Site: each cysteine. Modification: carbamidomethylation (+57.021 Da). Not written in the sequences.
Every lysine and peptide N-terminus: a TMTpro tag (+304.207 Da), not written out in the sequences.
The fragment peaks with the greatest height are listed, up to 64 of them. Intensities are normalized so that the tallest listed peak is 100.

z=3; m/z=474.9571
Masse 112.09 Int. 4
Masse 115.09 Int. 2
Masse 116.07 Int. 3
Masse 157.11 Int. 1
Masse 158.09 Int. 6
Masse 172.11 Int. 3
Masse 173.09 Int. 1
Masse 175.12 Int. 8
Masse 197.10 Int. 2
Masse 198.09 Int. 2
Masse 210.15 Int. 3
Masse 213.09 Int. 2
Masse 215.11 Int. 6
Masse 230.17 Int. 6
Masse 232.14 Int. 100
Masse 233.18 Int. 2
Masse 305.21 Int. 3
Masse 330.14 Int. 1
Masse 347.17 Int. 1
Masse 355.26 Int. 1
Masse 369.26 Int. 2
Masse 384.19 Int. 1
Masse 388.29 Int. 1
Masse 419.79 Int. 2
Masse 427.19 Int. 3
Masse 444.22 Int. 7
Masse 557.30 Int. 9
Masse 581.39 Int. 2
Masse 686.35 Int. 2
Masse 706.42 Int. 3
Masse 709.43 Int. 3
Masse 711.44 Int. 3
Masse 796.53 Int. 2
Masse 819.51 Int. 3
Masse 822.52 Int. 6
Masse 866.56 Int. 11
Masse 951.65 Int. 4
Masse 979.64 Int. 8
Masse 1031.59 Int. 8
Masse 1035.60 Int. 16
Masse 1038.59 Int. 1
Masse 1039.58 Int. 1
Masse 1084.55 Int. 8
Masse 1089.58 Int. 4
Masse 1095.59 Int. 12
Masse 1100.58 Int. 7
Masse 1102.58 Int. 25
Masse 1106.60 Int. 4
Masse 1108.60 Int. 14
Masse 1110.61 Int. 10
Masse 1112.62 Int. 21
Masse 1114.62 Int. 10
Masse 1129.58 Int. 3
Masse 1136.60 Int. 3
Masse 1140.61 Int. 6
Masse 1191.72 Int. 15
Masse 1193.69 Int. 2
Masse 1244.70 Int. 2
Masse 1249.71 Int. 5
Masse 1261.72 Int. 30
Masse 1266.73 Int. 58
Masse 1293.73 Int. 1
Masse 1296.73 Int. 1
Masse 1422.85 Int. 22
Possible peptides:
1) KELPDGR (confident)
Bond coverage: 6 of 6; Source protein: Titin (TTN, A0A9F5I8Y1); Location: 25017-25023; Organism: Python bivittatus; Precursor neutral mass: 1421.849 Da
Fragment matches:
y2: 232.14
p: 1422.85
b5: 1191.72
b2: 866.56
y5: 557.30
b3: 979.64
y1: 175.12
y4: 444.22
y2-NH3: 215.11
y1-NH3: 158.09
a3: 951.65
imm R-NH3: 112.09
y4-NH3: 427.19
intact tag: 305.21
y6: 686.35
b1 2+: 369.26
y1-H2O: 157.11
y3-NH3: 330.14
y3: 347.17

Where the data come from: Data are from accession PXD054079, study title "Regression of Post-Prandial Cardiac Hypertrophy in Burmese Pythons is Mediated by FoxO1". Species sampled: Python bivittatus. Conditions of this sample: material: heart ventricle tissue; mixed: pooled feeding timepoints (TMT multiplex). Proteins were proteolysed with trypsin. Measured on Q Exactive HF-X. Fragments with a clear isotope pattern were recalculated as singly charged ions.